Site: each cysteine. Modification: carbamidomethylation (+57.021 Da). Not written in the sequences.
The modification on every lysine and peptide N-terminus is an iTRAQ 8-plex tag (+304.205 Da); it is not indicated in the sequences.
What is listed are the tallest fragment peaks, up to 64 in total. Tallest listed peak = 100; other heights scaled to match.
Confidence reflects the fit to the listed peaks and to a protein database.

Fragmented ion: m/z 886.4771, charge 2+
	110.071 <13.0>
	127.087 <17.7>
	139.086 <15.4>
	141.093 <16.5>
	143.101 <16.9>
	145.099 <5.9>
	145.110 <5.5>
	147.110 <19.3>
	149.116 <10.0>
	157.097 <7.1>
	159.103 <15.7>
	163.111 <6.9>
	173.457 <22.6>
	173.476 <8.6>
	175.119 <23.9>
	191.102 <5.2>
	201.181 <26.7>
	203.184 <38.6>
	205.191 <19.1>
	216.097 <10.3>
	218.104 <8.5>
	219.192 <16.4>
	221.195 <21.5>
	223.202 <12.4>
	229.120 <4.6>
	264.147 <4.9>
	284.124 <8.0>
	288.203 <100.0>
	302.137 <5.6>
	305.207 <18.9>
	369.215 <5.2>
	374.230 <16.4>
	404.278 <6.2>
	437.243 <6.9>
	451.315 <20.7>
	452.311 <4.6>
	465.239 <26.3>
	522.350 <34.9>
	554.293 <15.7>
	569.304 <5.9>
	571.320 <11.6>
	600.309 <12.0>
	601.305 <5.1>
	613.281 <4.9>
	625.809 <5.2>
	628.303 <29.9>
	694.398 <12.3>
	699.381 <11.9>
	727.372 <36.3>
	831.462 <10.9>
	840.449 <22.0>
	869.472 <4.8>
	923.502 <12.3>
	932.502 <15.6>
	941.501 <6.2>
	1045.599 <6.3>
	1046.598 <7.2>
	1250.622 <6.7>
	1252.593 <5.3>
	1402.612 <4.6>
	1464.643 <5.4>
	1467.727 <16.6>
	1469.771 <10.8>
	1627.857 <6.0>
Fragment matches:
y(1) +K: 451.315
y(2) +A: 522.350
y(4) +GD: 694.398
y(5) +H: 831.462
y(6) +T: 932.502
y(7) +I: 1045.599
b(1) +C: 465.239
b(2) +Y: 628.303
b(3) +V: 727.372
b(4) +I: 840.449
b(5) +T: 941.501
b(8) +HGD: 1250.622
b(8)^2: 625.809
b(5)-18: 923.502
a(1): 437.243
a(2): 600.309
a(3): 699.381
imm. H: 110.071
y(7) iso1: 1046.598
Candidates:
* CYVITHGDAK | almost certain, 99%
Molecular formula: C64[13C]14H126N20[15N]2O22S
Calculated monoisotopic mass: 1770.9548 Da
Error: -8.6 ppm
Intensity explained: 32%
Backbone bonds with an ion: 8 of 9
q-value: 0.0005
Peptide ends: one end was not made by the enzyme

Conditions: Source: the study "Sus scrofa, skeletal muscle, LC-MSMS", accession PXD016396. Source organism: Sus scrofa domesticus. The digesting enzyme was trypsin. Mass spectrometer: Orbitrap Fusion. Fragmentation method: HCD.